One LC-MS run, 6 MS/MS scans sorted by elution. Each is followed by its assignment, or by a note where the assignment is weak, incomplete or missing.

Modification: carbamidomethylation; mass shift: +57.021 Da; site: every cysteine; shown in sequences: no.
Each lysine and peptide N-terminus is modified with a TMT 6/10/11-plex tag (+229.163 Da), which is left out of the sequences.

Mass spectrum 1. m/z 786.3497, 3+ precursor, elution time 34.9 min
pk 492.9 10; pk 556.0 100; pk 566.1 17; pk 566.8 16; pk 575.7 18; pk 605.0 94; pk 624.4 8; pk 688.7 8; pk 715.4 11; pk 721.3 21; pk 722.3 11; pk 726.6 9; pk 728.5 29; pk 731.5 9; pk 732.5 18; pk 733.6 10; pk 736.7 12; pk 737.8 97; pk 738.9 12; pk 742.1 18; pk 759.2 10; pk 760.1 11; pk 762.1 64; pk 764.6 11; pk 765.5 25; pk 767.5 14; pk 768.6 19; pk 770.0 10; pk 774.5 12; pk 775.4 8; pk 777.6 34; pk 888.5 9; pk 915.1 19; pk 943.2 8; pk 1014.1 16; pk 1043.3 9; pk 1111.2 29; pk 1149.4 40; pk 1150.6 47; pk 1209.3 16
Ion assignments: y8 (1014.1), y9 (1111.2), y9^2 (556.0), y10^2 (605.0), b6 (759.2), b9 (1149.4), b6-NH3 (742.1), b9-H2O^2 (566.1), b16-H3PO4^2 (943.2)
Sequence: NVSAGTQDM(ox)PPPPS(ph)DYAER
Est. probability: 0.75
Runners-up: NVSAGTQDM(ox)PPPPSDY(ph)AER (prob. 0.15)
Positional isomers that this scan does not fully resolve.

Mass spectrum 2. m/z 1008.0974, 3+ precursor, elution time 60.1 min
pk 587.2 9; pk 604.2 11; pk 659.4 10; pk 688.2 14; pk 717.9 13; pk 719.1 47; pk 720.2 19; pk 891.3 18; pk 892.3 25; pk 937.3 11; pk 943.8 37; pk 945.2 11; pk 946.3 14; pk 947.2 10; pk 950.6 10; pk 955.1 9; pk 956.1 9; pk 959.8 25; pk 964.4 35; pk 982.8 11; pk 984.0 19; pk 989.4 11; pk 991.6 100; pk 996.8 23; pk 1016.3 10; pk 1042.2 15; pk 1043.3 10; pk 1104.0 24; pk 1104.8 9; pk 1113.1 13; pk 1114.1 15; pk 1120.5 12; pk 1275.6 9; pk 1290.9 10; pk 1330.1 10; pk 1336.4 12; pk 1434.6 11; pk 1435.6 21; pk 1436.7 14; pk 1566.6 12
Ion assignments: y5 (604.2), y6 (719.1), y9 (1042.2), y10 (1113.1), b4 (688.2), b12 (1434.6), b12^2 (717.9), b15^2 (891.3), b16^2 (955.1), b16-H2O^2 (946.3), y17-NH3^2 or y17-H2O^2 (943.8), y6 iso1 (720.2), y9 iso1 (1043.3)
Sequence: DTLEGTGDTSEVMDTQAGS(ph)VDEENGR
Est. probability: 0.80
Runners-up: DTLEGTGDTSEVMDT(ph)QAGSVDEENGR (prob. 0.05)
Positional isomers that this scan does not fully resolve.

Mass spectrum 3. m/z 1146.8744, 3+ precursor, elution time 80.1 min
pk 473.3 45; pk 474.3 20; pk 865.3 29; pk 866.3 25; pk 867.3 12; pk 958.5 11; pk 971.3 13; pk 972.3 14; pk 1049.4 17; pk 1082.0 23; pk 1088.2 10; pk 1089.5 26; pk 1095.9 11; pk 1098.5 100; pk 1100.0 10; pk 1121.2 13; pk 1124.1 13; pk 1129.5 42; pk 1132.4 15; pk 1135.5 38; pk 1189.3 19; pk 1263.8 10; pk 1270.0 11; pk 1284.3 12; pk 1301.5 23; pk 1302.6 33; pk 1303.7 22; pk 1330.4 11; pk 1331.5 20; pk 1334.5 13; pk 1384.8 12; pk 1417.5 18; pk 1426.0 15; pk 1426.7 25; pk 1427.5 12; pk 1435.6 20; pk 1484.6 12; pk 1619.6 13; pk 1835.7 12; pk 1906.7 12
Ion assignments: y2 (473.3), y6 (971.3), b8 (1089.5), b10 (1301.5), y10-NH3 (1330.4), y12-H3PO4 (1435.6), b19-H2O^2 (1088.2)
Sequence: TDLTQGDEVIDTTSEAGETSSTSETT(ph)PK
Est. probability: 0.35
Runners-up: TDLTQGDEVIDTTSEAGETSSTSET(ph)TPK (prob. 0.10); TDLTQGDEVIDTTSEAGETSSTS(ph)ETTPK (prob. 0.10)
Positional isomers that this scan does not fully resolve.

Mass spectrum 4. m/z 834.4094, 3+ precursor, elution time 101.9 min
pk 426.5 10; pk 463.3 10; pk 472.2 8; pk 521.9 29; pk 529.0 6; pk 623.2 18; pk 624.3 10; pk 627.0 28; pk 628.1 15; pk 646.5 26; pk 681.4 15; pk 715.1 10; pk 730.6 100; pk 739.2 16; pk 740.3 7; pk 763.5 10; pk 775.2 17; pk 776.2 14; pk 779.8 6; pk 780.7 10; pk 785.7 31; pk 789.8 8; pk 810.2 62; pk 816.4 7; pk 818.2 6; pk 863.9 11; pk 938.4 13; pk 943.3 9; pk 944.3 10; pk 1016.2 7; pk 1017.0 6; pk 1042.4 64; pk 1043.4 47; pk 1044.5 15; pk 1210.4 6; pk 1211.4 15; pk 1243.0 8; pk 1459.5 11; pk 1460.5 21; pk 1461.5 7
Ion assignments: y5 (627.0), y11^2 (646.5), y13 (1459.5), y13^2 (730.6), y14^2 (779.8), y16^2 (863.9), b5 (775.2), b7 (943.3), b7^2 (472.2), b8 (1042.4), b10 (1210.4), b16^2 (938.4), y7-H3PO4 (739.2), y14-H3PO4 (1460.5), y13-H3PO4^2 or y12^2 (681.4), y5 iso1 (628.1), b8 iso1 (1043.4), y14-H3PO4 iso1 (1461.5)
Sequence: DNSQTPAVPAPDLEPIPSTS(ph)R
Est. probability: 0.40
Runners-up: DNSQTPAVPAPDLEPIPS(ph)TSR (prob. 0.35); DNSQTPAVPAPDLEPIPST(ph)SR (prob. 0.15)
Positional isomers that this scan does not fully resolve.

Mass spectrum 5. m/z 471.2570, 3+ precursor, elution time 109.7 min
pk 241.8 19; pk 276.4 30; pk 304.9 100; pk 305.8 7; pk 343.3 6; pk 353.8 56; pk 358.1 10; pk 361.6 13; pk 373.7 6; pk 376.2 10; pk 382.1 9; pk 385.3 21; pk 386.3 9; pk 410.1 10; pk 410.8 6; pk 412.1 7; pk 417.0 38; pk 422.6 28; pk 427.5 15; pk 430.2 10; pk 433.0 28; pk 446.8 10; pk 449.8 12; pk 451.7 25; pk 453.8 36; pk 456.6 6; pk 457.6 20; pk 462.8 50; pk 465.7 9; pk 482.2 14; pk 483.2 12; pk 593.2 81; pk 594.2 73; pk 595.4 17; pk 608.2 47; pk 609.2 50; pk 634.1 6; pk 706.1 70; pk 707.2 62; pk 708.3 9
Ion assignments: y3 (385.3), y4 (482.2), y4^2 (241.8), y6 (706.1), y6^2 (353.8), y7^2 (410.1), b1 (343.3), b2 (430.2), b3 (593.2), b5^2 (382.1), b2-H2O (412.1), b6-H3PO4^2 (417.0), b6-H2O^2 (456.6)
Sequence: LSYLGS(ph)PPLR
Est. probability: 0.99
Molecular formula: C59[13C]4H104N14[15N]O19P
Error: +1.2 ppm
Bond coverage: 7 of 9

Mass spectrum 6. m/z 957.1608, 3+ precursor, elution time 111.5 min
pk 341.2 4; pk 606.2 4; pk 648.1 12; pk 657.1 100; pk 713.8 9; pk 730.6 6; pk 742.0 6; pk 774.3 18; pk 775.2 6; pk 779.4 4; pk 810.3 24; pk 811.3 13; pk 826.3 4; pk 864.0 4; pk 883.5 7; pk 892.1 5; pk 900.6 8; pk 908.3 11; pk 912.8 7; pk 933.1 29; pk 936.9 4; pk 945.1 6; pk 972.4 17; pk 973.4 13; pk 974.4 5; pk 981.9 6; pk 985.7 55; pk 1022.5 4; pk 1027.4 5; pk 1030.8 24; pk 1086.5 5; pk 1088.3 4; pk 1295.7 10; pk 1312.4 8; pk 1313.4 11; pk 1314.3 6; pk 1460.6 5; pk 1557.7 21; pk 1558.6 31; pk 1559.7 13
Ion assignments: y3 (606.2), y5 (774.3), y7 (972.4), y8 (1086.5), y10 (1312.4), y10^2 (657.1), y12^2 (742.0), y17^2 (1030.8), b4^2 (341.2), b5 (810.3), b7 (1022.5), b12 (1557.7), b12^2 (779.4), b14^2 (892.1), y16-H3PO4^2 (933.1), b14-H2O^2 (883.5), b11-H2O^2 or y11^2 (713.8), y5 iso1 (775.2), b5 iso1 (811.3), y7 iso1 (973.4)
Sequence: IQPLEPDS(ph)PTGLPENPTPATEK
Est. probability: 0.85
Runners-up: IQPLEPDSPT(ph)GLPENPTPATEK (prob. 0.05)
Positional isomers that this scan does not fully resolve.
Molecular formula: C118[13C]8H204N27[15N]2O44P
Error: +1.5 ppm
Bond coverage: 9 of 21

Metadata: Origin (species): Mus musculus. Conditions of this sample: strain: Collaborative Cross strains (mixed in multiplex); material: liver; treatment: fasted 6 hours; extract: Fe-NTA phosphopeptide enrichment; multiplexed samples: male and female mice of 58 Collaborative Cross strains plus pooled reference. The digestion used trypsin. The data were collected using CID fragmentation. Fragment masses are of low resolution, good to about 0.5 m/z.